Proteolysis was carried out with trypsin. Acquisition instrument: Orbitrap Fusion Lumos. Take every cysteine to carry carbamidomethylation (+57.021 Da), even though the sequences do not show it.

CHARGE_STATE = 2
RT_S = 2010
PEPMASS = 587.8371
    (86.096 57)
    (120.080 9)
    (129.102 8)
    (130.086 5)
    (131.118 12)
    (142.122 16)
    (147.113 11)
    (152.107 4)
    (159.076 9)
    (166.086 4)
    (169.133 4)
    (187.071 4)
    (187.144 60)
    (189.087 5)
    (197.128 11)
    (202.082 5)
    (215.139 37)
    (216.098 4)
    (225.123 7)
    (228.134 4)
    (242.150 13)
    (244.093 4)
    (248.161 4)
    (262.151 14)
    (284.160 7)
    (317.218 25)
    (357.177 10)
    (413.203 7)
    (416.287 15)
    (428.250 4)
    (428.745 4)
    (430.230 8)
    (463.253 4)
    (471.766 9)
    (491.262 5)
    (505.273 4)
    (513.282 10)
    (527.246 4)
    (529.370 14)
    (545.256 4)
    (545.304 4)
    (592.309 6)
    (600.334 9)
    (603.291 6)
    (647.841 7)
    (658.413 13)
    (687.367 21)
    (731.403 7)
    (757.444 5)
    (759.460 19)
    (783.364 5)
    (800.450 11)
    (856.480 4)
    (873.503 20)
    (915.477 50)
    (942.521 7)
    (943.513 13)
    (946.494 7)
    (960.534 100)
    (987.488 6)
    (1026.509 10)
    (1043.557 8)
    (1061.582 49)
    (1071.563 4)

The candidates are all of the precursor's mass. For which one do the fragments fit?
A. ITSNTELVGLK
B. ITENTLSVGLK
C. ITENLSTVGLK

Candidate A. Matching b and y ions: 11 for A, 7 for B and 7 for C.

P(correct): 99%
Matched peaks:
147.11,y1
317.22,y3
416.29,y4
529.37,y5
658.41,y6
759.46,y7
873.50,y8
960.53,y9
1061.58,y10
215.14,b2
915.48,b9
129.10,y1-H2O
130.09,y1-NH3
856.48,y8-NH3
428.25,y8-H2O++
428.75,y8-NH3++
942.52,y9-H2O
943.51,y9-NH3
471.77,y9-H2O++
197.13,b2-H2O
284.16,b3-H2O
187.14,a2
189.09,int(TS)
202.08,int(SN)
216.10,int(NT)
86.10,imm L/I